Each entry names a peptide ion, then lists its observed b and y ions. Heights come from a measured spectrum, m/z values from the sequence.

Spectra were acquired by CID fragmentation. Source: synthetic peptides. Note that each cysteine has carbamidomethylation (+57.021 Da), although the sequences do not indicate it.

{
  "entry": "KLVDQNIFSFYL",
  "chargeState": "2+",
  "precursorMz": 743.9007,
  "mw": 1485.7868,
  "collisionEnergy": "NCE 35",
  "ms2": {"1192.636": [1.00, "b10"],"678.353": [0.90, "b11^2"],"811.467": [0.52, "b7"],"295.165": [0.51, "y2"],"958.536": [0.45, "b8"],"676.334": [0.32, "y5"],"1045.568": [0.28, "b9"],"596.822": [0.22, "b10^2"],"529.266": [0.11, "y4"],"442.234": [0.08, "y3"],"584.340": [0.07, "b5"],"698.383": [0.07, "b6"],"1146.547": [0.07, "y9"],"341.255": [0.06, "b3"],"456.282": [0.05, "b4"],"789.418": [0.04, "y6"],"903.461": [0.04, "y7"],"1031.520": [0.03, "y8"],"1355.699": [0.03, "b11"],"523.287": [0.02, "b9^2"],"1245.615": [0.02, "y10"]}
}

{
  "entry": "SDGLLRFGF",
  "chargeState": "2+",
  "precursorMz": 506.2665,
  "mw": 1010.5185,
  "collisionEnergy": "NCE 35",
  "ms2": {"639.361": [1.00, "y5"],"526.277": [0.45, "y4"],"642.357": [0.31, "b6"],"809.467": [0.29, "y7"],"373.172": [0.27, "b4"],"370.176": [0.24, "y3"],"260.088": [0.17, "b3"],"486.256": [0.16, "b5"],"846.447": [0.12, "b8"],"203.066": [0.11, "b2"],"789.425": [0.11, "b7"],"405.237": [0.10, "y7^2"],"166.086": [0.08, "y1"],"223.108": [0.07, "y2"],"752.445": [0.06, "y6"],"423.727": [0.05, "b8^2"],"462.751": [0.01, "y8^2"]}
}

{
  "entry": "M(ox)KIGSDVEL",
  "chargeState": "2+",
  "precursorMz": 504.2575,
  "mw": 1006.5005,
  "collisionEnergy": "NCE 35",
  "ms2": {"438.710": [1.00, "b8^2"],"747.371": [0.39, "b7"],"430.740": [0.32, "y8^2"],"876.413": [0.11, "b8"],"389.222": [0.08, "b3"],"261.145": [0.07, "y2"],"374.189": [0.07, "b7^2"],"276.138": [0.06, "b2"],"732.377": [0.05, "y7"],"360.213": [0.03, "y3"],"619.293": [0.03, "y6"],"648.302": [0.03, "b6"],"446.243": [0.02, "b4"],"475.240": [0.02, "y4"],"860.472": [0.02, "y8"],"533.275": [0.01, "b5"]}
}

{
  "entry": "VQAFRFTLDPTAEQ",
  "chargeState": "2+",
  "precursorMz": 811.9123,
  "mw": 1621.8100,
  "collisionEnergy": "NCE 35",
  "ms2": {"1078.568": [1.00, "b9"],"545.257": [0.78, "y5"],"963.541": [0.63, "b8"],"660.284": [0.51, "y6"],"738.878": [0.48, "b13^2"],"1347.706": [0.19, "b12"],"1476.748": [0.12, "b13"],"674.356": [0.11, "b12^2"],"773.368": [0.11, "y7"],"850.457": [0.11, "b7"],"749.409": [0.10, "b6"],"1276.668": [0.10, "b11"],"602.341": [0.09, "b5"],"1021.484": [0.09, "y9"],"698.349": [0.06, "y12^2"],"762.378": [0.06, "y13^2"],"1395.690": [0.06, "y12"],"874.415": [0.05, "y8"],"347.156": [0.04, "y3"],"1177.585": [0.04, "y10"],"276.119": [0.03, "y2"],"1324.653": [0.03, "y11"],"448.204": [0.02, "y4"],"638.838": [0.02, "b11^2"],"662.830": [0.02, "y11^2"],"1175.621": [0.02, "b10"],"299.171": [0.01, "b3"]}
}

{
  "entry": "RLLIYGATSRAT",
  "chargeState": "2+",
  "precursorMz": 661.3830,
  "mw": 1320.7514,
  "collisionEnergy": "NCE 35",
  "ms2": {"566.335": [1.00, "b10^2"],"601.854": [0.82, "b11^2"],"826.405": [0.24, "y8"],"1165.658": [0.17, "y11"],"787.482": [0.16, "b7"],"496.361": [0.15, "b4"],"1052.573": [0.14, "y10"],"888.530": [0.13, "b8"],"583.332": [0.12, "y11^2"],"535.283": [0.11, "y5"],"975.562": [0.10, "b9"],"939.489": [0.08, "y9"],"606.321": [0.05, "y6"],"716.445": [0.05, "b6"],"383.277": [0.04, "b3"],"470.248": [0.04, "y9^2"],"270.192": [0.03, "b2"],"358.726": [0.03, "b6^2"],"413.706": [0.03, "y8^2"],"444.769": [0.03, "b8^2"],"434.236": [0.02, "y4"],"488.285": [0.02, "b9^2"]}
}

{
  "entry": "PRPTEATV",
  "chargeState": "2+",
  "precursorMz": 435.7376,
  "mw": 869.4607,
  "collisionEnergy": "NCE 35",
  "ms2": {"377.198": [1.00, "b7^2"],"652.341": [0.32, "b6"],"753.389": [0.22, "b7"],"254.161": [0.17, "b2"],"219.134": [0.14, "y2"],"617.314": [0.14, "y6"],"581.304": [0.09, "b5"],"326.674": [0.08, "b6^2"],"290.171": [0.02, "y3"],"452.262": [0.02, "b4"],"291.156": [0.01, "b5^2"]}
}